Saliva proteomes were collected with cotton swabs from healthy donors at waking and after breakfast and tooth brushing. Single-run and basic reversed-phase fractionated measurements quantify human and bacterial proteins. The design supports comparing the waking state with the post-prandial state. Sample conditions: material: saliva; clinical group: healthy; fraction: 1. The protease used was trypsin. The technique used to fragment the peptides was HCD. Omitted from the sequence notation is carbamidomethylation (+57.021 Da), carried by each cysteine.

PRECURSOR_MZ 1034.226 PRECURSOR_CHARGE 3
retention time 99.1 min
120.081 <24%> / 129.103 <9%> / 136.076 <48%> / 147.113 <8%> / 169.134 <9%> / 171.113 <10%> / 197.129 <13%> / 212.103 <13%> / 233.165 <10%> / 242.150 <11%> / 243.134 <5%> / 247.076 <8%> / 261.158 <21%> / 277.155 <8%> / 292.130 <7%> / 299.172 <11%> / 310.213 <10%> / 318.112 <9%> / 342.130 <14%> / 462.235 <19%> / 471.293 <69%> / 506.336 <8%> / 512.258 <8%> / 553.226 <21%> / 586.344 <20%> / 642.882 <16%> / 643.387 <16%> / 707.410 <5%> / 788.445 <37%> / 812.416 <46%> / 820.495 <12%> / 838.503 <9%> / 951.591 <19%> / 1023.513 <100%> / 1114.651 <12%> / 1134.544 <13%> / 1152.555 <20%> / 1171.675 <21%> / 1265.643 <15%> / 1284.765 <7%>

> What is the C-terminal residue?
Lysine, symbol K.

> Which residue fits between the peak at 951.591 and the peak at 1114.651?
With a residue mass of 163.063, tyrosine (Y) matches the gap of 163.060.

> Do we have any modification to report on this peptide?
Modifications to report: none.

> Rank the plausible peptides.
{"PVLTINSIIYGLQYLFLEPNPEDPLNK": "99%"}

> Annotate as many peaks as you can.
120.081 = imm(F); 129.103 = y1-H2O; 136.076 = imm(Y); 147.113 = y1; 169.134 = a2; 171.113 = internal GL; 197.129 = b2; 212.103 = internal PN; 242.150 = internal LQ; 243.134 = internal LE; 261.158 = y2; 277.155 = internal IY; 292.130 = internal QY; 299.172 = internal GLQ; 310.213 = b3; 342.130 = internal PED; 462.235 = internal YGLQ; 471.293 = y4; 506.336 = b5-H2O; 512.258 = y9²⁺; 553.226 = internal PNPED; 707.410 = b7-H2O; 812.416 = y7; 820.495 = b8-H2O; 838.503 = b8; 951.591 = b9; 1023.513 = y9; 1114.651 = b10; 1134.544 = y10-H2O; 1152.555 = y10; 1171.675 = b11; 1265.643 = y11; 1284.765 = b12